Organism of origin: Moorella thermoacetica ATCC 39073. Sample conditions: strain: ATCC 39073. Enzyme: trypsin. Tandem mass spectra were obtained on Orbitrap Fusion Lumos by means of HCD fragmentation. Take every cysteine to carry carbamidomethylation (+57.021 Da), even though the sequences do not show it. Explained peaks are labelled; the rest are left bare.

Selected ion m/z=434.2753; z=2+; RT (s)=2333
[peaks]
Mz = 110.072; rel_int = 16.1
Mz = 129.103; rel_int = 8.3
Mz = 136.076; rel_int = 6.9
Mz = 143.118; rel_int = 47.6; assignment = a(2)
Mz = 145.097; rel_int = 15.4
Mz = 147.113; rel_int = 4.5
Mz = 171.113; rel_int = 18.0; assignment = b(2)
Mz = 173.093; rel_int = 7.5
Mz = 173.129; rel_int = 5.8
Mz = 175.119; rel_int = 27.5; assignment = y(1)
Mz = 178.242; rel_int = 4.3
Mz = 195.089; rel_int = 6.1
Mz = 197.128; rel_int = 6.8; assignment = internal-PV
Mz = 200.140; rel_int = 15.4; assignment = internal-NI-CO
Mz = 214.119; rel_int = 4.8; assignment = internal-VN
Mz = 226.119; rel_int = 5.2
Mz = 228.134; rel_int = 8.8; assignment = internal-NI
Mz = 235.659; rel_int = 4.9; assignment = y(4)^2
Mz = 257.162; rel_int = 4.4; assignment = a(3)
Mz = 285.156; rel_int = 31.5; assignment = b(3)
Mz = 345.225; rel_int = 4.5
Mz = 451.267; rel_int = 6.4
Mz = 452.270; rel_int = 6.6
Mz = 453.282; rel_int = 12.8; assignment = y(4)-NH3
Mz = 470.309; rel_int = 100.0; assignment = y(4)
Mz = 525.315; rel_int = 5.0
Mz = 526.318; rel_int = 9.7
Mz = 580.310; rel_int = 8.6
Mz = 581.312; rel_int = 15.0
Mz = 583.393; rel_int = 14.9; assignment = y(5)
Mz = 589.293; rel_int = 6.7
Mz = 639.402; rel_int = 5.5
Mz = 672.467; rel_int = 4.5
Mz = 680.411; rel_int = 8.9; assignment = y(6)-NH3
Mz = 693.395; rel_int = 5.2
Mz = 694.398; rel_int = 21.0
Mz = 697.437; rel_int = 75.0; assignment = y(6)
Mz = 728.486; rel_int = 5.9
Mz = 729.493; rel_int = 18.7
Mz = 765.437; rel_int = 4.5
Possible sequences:
* AVNIPVVR - firm, 98%
Modified residues: none
Molecular formula: C39H70N12O10
Error: +2.6 ppm
Backbone bonds with an ion: 4 of 7
Neutral mass: 866.536 Da